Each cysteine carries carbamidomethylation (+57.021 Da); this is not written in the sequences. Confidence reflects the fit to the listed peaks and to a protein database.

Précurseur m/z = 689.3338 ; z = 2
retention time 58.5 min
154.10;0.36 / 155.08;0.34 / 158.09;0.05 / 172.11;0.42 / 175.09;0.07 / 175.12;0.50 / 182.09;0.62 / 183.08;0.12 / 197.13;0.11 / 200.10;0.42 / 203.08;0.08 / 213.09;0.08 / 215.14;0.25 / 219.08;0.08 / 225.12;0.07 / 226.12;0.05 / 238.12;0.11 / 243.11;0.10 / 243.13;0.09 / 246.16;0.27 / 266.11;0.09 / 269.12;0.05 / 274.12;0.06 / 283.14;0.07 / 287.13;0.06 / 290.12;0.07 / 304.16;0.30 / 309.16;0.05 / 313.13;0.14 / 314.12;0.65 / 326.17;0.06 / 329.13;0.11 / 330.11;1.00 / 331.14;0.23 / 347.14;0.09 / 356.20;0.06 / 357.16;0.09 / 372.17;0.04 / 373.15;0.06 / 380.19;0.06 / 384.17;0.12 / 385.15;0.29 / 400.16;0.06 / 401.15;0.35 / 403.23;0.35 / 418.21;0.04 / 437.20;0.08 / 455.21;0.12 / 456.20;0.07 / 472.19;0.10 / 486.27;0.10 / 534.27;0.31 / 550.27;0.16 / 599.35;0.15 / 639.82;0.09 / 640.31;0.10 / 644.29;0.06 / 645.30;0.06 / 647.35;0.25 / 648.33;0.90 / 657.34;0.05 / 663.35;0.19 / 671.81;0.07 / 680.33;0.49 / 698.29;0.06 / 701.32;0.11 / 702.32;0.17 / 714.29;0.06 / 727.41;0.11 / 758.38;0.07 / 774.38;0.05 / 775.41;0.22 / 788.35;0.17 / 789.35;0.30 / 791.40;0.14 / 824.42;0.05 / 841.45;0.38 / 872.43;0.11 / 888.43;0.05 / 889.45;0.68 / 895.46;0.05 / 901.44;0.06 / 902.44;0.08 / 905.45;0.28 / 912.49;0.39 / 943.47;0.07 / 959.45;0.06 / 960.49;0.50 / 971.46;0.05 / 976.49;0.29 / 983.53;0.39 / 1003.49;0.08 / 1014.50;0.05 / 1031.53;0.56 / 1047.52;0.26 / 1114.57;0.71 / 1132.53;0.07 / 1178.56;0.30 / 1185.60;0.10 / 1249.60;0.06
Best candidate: QAM(ox)AANQLMVER
Confidence in the match: 98%
PTMs: oxidation on M3
Molecular formula: C55H96N18O19S2
Taxon: Ruegeria pomeroyi
Precursor neutral mass: 1376.653 Da
Order taken from the database: none
Annotated peaks:
- 330.11: b3-17
- 1114.57: y10-64
- 889.45: y7
- 182.09: b2-18
- 1031.53: y9
- 175.12: y1
- 960.49: y8
- 680.33: prec-18^2+
- 200.10: b2
- 172.11: a2
- 401.15: b4-17
- 403.23: y3
- 534.27: y4
- 1178.56: y10
- 304.16: y2
- 647.35: y5
- 775.41: y6
- 183.08: b2-17
- 872.43: y7-17
- 329.13: b3-18
- 472.19: b5-17
- 1185.60: y11-64
- 243.11: internal NQ
- 347.14: b3
- 219.08: internal AM(ox)
- 290.12: internal AM(ox)A
- 283.14: b3-64
- 758.38: y6-17
- 943.47: y8-17
- 287.13: y2-17
- 1249.60: y11
- 400.16: b4-18
- 714.29: b7-17
- 158.09: y1-17
- 1014.50: y9-17
- 657.34: prec-64^2+

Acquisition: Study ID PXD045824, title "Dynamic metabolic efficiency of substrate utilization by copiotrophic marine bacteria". Organisms in this study: Alteromonas macleodii and Ruegeria pomeroyi DSS-3. Conditions of this sample: strain: DSS-3; material: cells; medium: acetate. Proteolytic enzyme: trypsin. Note that the instrument was Orbitrap Fusion.